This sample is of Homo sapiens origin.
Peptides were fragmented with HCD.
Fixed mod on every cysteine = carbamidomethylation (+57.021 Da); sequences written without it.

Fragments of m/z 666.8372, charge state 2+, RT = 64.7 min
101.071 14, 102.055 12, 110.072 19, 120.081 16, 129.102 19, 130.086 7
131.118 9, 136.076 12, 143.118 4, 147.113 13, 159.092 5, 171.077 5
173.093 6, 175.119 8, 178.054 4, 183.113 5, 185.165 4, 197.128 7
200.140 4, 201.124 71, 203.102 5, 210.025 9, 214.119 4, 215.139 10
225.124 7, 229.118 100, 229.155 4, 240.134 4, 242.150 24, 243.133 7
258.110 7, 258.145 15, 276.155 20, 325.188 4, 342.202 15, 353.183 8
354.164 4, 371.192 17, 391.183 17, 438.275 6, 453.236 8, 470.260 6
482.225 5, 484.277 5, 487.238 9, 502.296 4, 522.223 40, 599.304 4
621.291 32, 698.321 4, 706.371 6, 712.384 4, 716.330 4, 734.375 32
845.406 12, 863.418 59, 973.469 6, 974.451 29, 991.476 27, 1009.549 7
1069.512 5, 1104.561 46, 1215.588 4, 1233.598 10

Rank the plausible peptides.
{"VELQELVMDEK": "high"}

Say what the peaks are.
| m/z | ion |
|---|---|
| 147.113 | y1 |
| 276.155 | y2 |
| 391.183 | y3 |
| 522.223 | y4 |
| 621.291 | y5 |
| 734.375 | y6 |
| 863.418 | y7 |
| 991.476 | y8 |
| 1104.561 | y9 |
| 1233.598 | y10 |
| 229.118 | b2 |
| 342.202 | b3 |
| 470.260 | b4 |
| 599.304 | b5 |
| 712.384 | b6 |
| 129.102 | y1-H2O |
| 130.086 | y1-NH3 |
| 258.145 | y2-H2O |
| 845.406 | y7-H2O |
| 973.469 | y8-H2O |
| 974.451 | y8-NH3 |
| 487.238 | y8-H2O^2 |
| 1215.588 | y10-H2O |
| 453.236 | b4-NH3 |
| 201.124 | a2 |
| 215.139 | internal EL-CO |
| 225.124 | internal EL-H2O |
| 242.150 | internal LQ |
| 243.133 | internal EL |
| 258.110 | internal QE |
| 353.183 | internal ELQ-H2O |
| 371.192 | internal ELQ |
| 484.277 | internal LQEL |
| 101.071 | imm(Q) |
| 102.055 | imm(E) |

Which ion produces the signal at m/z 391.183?
The signal at m/z 391.183 corresponds to y3, namely the last 3 residues (DEK), charge 1+.

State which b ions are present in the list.
b2, b3, b4, b5 and b6.

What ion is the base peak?
The ion b2 accounts for m/z 229.118: the first 2 residues (VE), charge 1+.